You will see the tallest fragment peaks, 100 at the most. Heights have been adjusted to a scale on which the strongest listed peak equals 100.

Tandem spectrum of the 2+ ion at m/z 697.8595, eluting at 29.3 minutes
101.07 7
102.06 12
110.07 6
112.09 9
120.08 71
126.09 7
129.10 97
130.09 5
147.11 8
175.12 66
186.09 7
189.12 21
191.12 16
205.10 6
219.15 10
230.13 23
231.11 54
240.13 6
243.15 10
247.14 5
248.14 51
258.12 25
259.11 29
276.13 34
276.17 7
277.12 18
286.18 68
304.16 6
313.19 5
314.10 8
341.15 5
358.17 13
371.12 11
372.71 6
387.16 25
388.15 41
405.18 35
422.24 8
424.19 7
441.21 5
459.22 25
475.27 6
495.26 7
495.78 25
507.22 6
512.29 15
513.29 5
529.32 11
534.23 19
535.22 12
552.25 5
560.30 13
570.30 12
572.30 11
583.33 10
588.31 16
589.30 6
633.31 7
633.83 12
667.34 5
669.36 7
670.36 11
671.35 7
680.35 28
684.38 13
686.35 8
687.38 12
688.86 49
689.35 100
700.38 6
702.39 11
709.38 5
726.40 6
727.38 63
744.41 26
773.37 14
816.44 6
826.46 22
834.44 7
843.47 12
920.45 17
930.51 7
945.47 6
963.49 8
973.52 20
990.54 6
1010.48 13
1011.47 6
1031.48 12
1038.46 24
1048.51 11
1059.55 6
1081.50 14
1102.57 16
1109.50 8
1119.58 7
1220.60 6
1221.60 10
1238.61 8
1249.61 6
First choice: QFEFVGSAPTRR [almost certain]
Mods: none | Formula: C62H95N19O18 | Theoretical neutral mass: 1393.7102 Da | Order not fixed by the main ion series: S7-A8, P9-R11
Peak identities: 175.12 y1 | 529.32 y4 | 687.38 y6 | 744.41 y7 | 372.71 y7 2+ | 843.47 y8 | 422.24 y8 2+ | 990.54 y9 | 495.78 y9 2+ | 1119.58 y10 | 560.30 y10 2+ | 633.83 y11 2+ | 276.13 b2 | 405.18 b3 | 552.25 b4 | 1220.60 b11 | 512.29 y4-NH3 | 583.33 y5-NH3 | 670.36 y6-NH3 | 726.40 y7-H2O | 727.38 y7-NH3 | 826.46 y8-NH3 | 973.52 y9-NH3 | 1102.57 y10-NH3 | 258.12 b2-H2O | 259.11 b2-NH3 | 387.16 b3-H2O | 388.15 b3-NH3 | 534.23 b4-H2O | 535.22 b4-NH3 | 101.07 a1 | 248.14 a2 | 688.86 prec-H2O 2+ | 689.35 prec-NH3 2+ | 219.15 internal FV-CO | 247.14 internal FV | 277.12 internal FE | 304.16 internal FVG | 424.19 internal FEF | 102.06 imm. E | 112.09 imm. R-NH3 | 120.08 imm. F

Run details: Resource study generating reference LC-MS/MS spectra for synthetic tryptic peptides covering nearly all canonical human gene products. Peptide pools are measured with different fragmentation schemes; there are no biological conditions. Conditions of this sample: run type: standard. Peptides were fragmented with HCD. Sample: chemically synthesised peptides.